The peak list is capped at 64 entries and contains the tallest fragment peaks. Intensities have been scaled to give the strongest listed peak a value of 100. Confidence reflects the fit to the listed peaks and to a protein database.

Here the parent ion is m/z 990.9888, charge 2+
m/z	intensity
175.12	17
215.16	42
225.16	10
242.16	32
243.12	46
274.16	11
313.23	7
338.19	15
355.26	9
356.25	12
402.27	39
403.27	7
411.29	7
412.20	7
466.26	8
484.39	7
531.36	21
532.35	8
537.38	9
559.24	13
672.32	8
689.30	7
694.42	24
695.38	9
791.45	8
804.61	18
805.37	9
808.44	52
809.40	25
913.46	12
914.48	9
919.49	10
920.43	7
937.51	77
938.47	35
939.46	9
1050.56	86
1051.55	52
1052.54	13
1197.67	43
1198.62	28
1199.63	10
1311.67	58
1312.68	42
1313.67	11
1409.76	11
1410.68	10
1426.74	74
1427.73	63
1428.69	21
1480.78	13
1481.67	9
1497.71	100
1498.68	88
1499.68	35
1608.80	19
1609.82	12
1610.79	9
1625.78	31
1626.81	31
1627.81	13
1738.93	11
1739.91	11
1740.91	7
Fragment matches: 175.12 [y1 +R], 274.16 [y2 +V], 402.27 [y4 +GA], 531.36 [y5 +E], 694.42 [y6 +Y], 808.44 [y7 +N], 937.51 [y8 +E], 1050.56 [y9 +L], 1197.67 [y10 +F], 1311.67 [y11 +N], 1426.74 [y12 +D], 1497.71 [y13 +A], 1625.78 [y14 +Q], 1738.93 [y15 +L], 243.12 [b2 +EI], 356.25 [b3 +L], 484.39 [b4 +Q], 791.45 [y7-NH3], 919.49 [y8-H2O], 1409.76 [y12-NH3], 1480.78 [y13-NH3], 804.61 [y14-H2O^2+], 225.16 [b2-H2O], 338.19 [b3-H2O], 466.26 [b4-H2O], 537.38 [b5-H2O], 913.46 [b8-H2O], 215.16 [a2], 1608.80 [y14-NH3 or a14], 403.27 [y4 13C], 532.35 [y5 13C], 695.38 [y6 13C], 809.40 [y7 13C], 938.47 [y8 13C], 1051.55 [y9 13C], 1198.62 [y10 13C], 1312.68 [y11 13C], 1410.68 [y12-NH3 13C], 1427.73 [y12 13C], 1481.67 [y13-NH3 13C], 1498.68 [y13 13C], 1626.81 [y14 13C], 1739.91 [y15 13C]
Leading candidate: EILQADNFLENYEGAVR (very high)
Mods: none
Intensity explained: 83%
Backbone bonds with an ion: 14 of 16
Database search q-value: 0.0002

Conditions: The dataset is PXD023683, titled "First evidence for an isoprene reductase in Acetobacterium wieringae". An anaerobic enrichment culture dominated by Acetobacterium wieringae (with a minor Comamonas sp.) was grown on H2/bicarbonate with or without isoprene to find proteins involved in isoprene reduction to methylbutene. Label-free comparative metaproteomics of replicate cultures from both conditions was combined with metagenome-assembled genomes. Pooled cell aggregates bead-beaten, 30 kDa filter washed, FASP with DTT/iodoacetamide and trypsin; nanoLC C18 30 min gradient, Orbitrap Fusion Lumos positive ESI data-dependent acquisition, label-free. Sample details: organism: enrichment culture (Acetobacterium wieringae and Comamonas sp.); material: cells; medium: H2/bicarbonate minimal medium; treatment: no isoprene; time: 10 days. Digested with trypsin. Instrument used: Orbitrap Fusion Lumos. Fragmentation used: HCD. Fragment tolerance: 0.5 m/z.